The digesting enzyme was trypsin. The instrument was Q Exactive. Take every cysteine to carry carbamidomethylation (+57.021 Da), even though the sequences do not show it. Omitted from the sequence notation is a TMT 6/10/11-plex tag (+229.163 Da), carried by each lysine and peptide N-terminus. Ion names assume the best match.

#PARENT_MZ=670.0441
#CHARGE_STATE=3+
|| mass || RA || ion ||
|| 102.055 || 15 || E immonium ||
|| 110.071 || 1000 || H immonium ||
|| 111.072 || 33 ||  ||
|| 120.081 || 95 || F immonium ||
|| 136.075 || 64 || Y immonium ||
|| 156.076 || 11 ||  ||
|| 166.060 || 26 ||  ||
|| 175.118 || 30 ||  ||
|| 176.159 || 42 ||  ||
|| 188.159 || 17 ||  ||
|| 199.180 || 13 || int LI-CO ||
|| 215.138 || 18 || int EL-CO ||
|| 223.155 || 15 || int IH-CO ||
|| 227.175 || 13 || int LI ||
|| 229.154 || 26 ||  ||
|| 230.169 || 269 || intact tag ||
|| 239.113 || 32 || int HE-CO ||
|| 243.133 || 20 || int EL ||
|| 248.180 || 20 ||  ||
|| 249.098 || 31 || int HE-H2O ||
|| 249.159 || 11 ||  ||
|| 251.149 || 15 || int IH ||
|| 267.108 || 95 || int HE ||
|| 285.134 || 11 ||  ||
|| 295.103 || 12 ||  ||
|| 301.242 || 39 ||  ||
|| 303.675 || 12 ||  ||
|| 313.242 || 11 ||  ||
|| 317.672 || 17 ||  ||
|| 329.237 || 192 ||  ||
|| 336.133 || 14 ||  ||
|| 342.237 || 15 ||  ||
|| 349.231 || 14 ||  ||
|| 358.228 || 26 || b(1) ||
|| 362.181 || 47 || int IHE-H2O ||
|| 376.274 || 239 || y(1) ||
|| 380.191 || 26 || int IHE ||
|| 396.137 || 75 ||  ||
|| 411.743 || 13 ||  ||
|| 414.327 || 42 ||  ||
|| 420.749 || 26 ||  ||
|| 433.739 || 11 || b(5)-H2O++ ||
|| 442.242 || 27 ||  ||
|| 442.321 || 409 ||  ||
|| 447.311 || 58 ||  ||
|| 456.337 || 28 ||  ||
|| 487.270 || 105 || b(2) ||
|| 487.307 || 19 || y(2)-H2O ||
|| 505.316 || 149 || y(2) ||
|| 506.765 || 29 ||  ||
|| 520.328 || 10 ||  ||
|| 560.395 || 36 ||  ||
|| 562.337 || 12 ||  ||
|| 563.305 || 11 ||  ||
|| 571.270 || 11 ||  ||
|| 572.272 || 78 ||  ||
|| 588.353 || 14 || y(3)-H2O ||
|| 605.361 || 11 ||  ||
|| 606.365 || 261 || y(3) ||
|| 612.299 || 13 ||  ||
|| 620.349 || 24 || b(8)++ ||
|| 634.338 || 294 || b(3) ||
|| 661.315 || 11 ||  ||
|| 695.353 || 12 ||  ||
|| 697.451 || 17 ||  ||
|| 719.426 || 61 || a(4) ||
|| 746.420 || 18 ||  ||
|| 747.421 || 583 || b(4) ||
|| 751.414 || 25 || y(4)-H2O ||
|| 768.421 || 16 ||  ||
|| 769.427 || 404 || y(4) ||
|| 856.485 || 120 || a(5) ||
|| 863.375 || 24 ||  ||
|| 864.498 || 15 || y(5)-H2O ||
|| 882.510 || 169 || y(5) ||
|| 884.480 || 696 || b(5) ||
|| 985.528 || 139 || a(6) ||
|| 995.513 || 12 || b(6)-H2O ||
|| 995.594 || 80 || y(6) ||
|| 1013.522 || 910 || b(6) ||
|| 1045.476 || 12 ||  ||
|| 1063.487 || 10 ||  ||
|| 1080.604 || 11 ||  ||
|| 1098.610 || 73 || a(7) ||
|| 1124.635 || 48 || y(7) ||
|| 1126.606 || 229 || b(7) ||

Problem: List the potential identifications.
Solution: QEFIHELIYTEK
Reliability: confident